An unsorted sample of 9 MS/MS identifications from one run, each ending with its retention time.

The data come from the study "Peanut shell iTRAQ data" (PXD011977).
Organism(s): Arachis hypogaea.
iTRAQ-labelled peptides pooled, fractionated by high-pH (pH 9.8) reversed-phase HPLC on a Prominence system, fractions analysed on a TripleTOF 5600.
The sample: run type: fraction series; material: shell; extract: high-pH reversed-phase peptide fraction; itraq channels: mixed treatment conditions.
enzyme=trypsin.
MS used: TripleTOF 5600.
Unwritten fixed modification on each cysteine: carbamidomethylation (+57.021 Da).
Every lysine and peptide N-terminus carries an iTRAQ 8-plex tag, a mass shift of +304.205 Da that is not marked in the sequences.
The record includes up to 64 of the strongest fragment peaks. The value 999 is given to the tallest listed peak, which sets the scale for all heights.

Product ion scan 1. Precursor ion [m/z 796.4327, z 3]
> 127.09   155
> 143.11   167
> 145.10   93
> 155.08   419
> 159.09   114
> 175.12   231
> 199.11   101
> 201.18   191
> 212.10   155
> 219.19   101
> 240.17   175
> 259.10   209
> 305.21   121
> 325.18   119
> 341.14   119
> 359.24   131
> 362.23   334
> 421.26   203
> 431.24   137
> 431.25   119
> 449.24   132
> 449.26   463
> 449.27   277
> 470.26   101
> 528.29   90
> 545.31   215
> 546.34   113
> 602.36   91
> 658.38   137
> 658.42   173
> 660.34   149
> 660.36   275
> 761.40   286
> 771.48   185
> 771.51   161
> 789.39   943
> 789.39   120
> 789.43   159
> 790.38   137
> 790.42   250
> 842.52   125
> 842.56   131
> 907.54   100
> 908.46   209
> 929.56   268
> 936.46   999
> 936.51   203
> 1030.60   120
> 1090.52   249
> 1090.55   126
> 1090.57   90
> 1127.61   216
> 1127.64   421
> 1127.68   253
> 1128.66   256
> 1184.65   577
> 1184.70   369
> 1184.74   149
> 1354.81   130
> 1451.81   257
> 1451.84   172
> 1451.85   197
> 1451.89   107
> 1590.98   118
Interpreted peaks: 175.12 (y_1+), 359.24 (y_3+), 545.31 (y_4+), 658.42 (y_5+), 771.48 (y_6+), 842.52 (y_7+), 929.56 (y_8+), 1030.60 (y_9+), 1127.64 (y_10+), 1184.70 (y_11+), 1451.84 (y_14+), 362.23 (b_1+), 449.26 (b_2+), 660.36 (b_4+), 789.39 (b_5+), 936.46 (b_6+), 1090.55 (b_8+), 528.29 (y_4-NH3+), 431.25 (b_2-H2O+), 421.26 (a_2+), 790.42 (precursor-H2O+++), 127.09 (internal PG-CO), 155.08 (internal PG), 212.10 (internal PN), 341.14 (internal PNE), 470.26 (internal PTSAL), 159.09 (imm. W), 305.21 (cleaved tag)
Best candidate: GSPNEFPGIGPTSALLWLAR - confident
Recorded at 55.5 min

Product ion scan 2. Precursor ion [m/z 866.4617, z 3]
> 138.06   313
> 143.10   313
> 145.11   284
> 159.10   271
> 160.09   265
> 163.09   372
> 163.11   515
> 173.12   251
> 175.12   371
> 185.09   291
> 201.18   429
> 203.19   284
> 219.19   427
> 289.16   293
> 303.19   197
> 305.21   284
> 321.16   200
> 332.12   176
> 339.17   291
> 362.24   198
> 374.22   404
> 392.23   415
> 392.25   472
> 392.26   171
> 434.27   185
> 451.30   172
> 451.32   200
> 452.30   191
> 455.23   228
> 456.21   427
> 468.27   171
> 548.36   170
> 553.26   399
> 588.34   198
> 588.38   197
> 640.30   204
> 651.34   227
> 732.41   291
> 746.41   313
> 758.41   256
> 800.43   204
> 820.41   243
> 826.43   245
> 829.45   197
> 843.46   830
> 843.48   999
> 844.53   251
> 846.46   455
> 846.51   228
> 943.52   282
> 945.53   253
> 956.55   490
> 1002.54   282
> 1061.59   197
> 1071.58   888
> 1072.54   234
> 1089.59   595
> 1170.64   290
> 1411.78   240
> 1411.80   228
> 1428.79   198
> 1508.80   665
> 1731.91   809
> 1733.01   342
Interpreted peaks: 175.12 (y_1+), 746.41 (y_7+), 843.48 (y_8+), 956.55 (y_9+), 1071.58 (y_10+), 1170.64 (y_11+), 1508.80 (y_15+), 392.25 (b_1+), 732.41 (b_5+), 846.46 (b_6+), 945.53 (b_7+), 1002.54 (b_8+), 1089.59 (b_9+), 826.43 (y_8-NH3+), 829.45 (b_6-NH3+), 1061.59 (a_9+), 339.17 (internal GSPP), 456.21 (internal PGSVD), 553.26 (internal PPGSVD), 305.21 (cleaved tag)
Best candidate: SPVSGNVGSPPGSVDIPAVNSSIR - confident
Recorded at 23.6 min

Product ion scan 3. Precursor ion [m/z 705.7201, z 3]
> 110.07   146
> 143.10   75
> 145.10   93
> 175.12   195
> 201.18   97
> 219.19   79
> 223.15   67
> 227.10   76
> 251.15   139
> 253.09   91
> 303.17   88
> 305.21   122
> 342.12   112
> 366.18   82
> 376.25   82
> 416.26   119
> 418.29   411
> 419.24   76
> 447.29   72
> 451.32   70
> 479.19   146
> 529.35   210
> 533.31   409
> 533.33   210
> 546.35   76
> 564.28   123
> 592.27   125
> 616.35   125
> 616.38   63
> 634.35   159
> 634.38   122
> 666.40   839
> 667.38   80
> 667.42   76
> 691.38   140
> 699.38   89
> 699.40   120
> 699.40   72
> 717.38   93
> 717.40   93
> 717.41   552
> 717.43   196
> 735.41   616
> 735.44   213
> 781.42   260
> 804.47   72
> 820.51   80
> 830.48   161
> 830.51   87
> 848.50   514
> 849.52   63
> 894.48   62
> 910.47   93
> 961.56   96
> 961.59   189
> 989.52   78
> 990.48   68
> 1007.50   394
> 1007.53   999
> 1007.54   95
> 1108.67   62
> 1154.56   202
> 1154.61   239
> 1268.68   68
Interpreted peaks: 175.12 (y_1+), 303.17 (y_2+), 416.26 (y_3+), 529.35 (y_4+), 666.40 (y_5+), 781.42 (y_6+), 910.47 (y_7+), 1007.53 (y_8+), 1154.61 (y_9+), 634.35 (y_10++), 418.29 (b_1+), 533.33 (b_2+), 634.38 (b_3+), 735.41 (b_4+), 848.50 (b_5+), 961.59 (b_6+), 1108.67 (b_7+), 989.52 (y_8-H2O+), 616.35 (b_3-H2O+), 717.41 (b_4-H2O+), 830.48 (b_5-H2O+), 820.51 (a_5+), 251.15 (internal HL), 253.09 (internal DH), 366.18 (internal DHL), 479.19 (internal PEDH), 592.27 (internal PEDHL), 110.07 (imm. H)
Best candidate: LDTTIIFPEDHLLQR - confident
Recorded at 37.9 min

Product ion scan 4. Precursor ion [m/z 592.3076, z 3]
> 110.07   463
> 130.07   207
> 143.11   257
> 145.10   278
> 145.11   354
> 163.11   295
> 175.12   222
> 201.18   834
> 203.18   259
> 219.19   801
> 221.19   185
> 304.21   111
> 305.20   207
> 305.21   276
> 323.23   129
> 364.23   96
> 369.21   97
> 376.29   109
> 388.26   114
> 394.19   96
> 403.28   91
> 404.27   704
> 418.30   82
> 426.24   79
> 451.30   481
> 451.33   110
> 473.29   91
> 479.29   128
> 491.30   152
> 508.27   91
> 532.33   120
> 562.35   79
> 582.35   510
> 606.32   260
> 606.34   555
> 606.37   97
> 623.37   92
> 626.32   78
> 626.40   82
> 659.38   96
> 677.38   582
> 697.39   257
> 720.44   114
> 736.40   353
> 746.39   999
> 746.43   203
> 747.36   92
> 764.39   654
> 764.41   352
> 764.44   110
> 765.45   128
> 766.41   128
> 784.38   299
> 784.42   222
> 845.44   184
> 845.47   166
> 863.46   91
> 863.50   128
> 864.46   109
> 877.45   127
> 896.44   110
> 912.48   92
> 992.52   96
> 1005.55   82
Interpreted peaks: 697.39 (y_3+), 784.42 (y_4+), 912.48 (y_5+), 606.34 (b_3+), 677.38 (b_4+), 764.41 (b_5+), 766.41 (y_4-H2O+), 746.39 (b_5-H2O+), 845.47 (b_6-H2O+), 376.29 (a_1+)
Best candidate: VSDASVQSDMK - confident
Recorded at 10.2 min

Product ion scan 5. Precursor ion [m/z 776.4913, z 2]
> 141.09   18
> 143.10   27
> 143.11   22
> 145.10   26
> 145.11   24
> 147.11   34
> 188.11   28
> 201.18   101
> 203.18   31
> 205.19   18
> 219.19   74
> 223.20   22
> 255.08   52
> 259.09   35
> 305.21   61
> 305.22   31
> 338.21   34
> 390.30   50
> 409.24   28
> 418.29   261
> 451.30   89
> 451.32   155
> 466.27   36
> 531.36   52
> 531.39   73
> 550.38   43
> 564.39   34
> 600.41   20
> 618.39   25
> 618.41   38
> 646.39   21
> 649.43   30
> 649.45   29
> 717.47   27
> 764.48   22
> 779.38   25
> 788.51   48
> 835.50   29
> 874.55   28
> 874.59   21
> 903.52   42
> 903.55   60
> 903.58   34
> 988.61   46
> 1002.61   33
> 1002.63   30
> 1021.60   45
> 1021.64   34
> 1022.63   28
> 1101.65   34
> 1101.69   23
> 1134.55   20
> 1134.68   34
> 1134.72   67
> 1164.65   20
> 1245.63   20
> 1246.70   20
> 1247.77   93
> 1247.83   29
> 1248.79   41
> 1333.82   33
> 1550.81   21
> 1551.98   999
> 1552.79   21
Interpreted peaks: 451.32 (y_1+), 550.38 (y_2+), 649.45 (y_3+), 764.48 (y_4+), 1021.60 (y_7+), 1134.72 (y_8+), 418.29 (b_1+), 531.39 (b_2+), 618.41 (b_3+), 788.51 (b_5+), 903.55 (b_6+), 1002.61 (b_7+), 1101.69 (b_8+), 600.41 (b_3-H2O+), 390.30 (a_1+)
Best candidate: LISVADVVK - confident
Recorded at 30.9 min

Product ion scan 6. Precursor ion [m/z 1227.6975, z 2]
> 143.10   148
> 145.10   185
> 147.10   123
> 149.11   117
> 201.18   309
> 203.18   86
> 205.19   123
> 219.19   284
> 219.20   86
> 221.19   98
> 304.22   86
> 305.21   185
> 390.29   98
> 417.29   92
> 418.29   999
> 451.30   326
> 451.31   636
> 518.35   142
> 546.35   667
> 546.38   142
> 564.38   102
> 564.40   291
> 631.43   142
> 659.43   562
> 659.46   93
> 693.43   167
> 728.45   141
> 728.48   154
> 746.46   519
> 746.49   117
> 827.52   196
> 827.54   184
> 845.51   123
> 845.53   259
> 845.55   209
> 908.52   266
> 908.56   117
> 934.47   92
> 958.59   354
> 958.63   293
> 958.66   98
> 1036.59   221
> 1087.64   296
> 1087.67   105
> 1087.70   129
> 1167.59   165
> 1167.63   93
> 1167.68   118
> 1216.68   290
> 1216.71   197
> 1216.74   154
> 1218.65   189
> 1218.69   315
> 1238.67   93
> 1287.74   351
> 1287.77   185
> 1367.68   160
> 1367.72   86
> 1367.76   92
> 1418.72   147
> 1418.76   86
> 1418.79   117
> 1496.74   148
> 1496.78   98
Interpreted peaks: 451.31 (y_1+), 564.40 (y_2+), 908.52 (y_5+), 1036.59 (y_6+), 1167.63 (y_7+), 1238.67 (y_8+), 1367.72 (y_9+), 1496.74 (y_10+), 418.29 (b_1+), 546.35 (b_2+), 845.53 (b_5+), 958.63 (b_6+), 1087.67 (b_7+), 1216.71 (b_8+), 1287.74 (b_9+), 1418.79 (b_10+), 728.45 (b_4-H2O+), 827.54 (b_5-H2O+), 390.29 (a_1+), 631.43 (a_3+), 1218.69 (precursor-H2O++)
Best candidate: LQLSVLEEAMQSQELK - confident
Recorded at 46.5 min

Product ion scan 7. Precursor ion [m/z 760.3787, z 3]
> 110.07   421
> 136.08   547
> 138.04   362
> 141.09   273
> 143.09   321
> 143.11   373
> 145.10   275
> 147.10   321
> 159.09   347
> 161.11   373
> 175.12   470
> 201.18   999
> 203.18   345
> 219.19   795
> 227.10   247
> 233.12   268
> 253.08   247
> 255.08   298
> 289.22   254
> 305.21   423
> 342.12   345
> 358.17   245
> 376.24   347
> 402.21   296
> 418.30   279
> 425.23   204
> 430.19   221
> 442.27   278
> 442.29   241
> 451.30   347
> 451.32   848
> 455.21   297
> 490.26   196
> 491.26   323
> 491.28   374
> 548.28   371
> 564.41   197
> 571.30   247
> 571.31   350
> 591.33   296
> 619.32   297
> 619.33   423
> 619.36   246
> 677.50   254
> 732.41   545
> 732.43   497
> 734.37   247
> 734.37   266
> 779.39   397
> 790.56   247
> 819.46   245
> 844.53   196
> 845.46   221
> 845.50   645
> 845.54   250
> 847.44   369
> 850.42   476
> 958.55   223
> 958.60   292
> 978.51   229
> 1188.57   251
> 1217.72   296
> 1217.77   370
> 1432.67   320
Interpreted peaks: 175.12 (y_1+), 850.42 (y_7+), 1432.67 (y_12+), 442.27 (b_1+), 571.31 (b_2+), 734.37 (b_3+), 1188.57 (b_7+), 402.21 (y_3-NH3+), 110.07 (imm. H), 136.08 (imm. Y), 305.21 (cleaved tag)
Best candidate: HEYLPEDLQAMQTPFR - confident
Recorded at 30.8 min

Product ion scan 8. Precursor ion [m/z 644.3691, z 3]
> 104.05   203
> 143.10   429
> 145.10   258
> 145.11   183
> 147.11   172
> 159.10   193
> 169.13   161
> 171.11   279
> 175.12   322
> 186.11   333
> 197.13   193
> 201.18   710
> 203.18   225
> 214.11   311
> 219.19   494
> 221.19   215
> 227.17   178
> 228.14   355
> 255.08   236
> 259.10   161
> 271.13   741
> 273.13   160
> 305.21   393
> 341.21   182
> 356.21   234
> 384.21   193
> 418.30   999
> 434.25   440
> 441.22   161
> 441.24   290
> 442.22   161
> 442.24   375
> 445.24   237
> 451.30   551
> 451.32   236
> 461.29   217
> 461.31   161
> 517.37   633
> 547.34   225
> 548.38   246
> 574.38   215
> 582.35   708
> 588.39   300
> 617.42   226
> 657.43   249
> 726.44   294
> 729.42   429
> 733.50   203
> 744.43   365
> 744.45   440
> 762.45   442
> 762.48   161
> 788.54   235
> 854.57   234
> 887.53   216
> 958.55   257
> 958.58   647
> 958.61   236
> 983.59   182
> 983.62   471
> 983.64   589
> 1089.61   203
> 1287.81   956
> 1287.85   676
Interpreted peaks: 451.32 (y_1+), 582.35 (y_2+), 729.42 (y_3+), 418.30 (b_1+), 517.37 (b_2+), 588.39 (b_3+), 762.45 (b_5+), 958.58 (b_7+), 1089.61 (b_8+), 657.43 (b_4-H2O+), 744.45 (b_5-H2O+), 104.05 (imm. M), 305.21 (cleaved tag)
Best candidate: LVASSPVMLFMK - confident
Recorded at 48.2 min

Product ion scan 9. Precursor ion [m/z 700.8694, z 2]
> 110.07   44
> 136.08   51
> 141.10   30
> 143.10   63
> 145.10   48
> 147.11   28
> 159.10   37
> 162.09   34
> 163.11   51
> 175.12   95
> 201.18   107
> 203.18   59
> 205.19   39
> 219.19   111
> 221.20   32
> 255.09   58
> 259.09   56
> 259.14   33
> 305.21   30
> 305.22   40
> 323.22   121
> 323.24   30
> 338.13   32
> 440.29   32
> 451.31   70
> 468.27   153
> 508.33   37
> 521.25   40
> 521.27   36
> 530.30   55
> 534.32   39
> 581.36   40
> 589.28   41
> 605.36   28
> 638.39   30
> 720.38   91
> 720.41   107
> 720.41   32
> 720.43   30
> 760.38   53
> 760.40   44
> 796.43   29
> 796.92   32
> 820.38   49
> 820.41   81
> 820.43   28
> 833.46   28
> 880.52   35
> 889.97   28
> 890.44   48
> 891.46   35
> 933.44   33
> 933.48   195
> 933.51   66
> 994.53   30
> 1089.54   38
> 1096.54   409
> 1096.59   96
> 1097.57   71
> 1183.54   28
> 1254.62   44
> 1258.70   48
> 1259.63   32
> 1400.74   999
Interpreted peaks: 175.12 (y_1+), 521.25 (y_4+), 820.41 (y_7+), 933.48 (y_8+), 468.27 (b_1+), 581.36 (b_2+), 638.39 (b_3+), 880.52 (b_5+), 259.14 (y_2-NH3+), 440.29 (a_1+), 136.08 (imm. Y)
Best candidate: YLGLENMTR - confident
Recorded at 23.4 min